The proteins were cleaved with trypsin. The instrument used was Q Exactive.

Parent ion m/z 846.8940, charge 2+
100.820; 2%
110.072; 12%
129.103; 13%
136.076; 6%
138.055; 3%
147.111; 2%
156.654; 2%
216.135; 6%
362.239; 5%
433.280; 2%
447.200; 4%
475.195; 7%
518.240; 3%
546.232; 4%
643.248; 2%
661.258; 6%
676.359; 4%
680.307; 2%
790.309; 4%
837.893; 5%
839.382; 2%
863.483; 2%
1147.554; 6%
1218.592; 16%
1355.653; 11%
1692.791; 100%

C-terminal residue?
Lysine, symbol K.

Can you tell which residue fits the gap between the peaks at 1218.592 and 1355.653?
With a residue mass of 137.059, histidine (H) matches the gap of 137.061.

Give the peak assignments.
147.111 y1
362.239 y3
433.280 y4
676.359 y6
1147.554 y10
1218.592 y11
1355.653 y12
475.195 b4
546.232 b5
661.258 b6
790.309 b7
129.103 y1-H2O
643.248 b6-H2O
447.200 a4
837.893 parent-H2O++
1692.791 parent
216.135 internal-SK
110.072 immonium H
136.076 immonium Y

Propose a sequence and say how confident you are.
{"SSYHADEQVNEASKK": "99%"}

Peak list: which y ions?
y1, y3, y4, y6, y10, y11 and y12.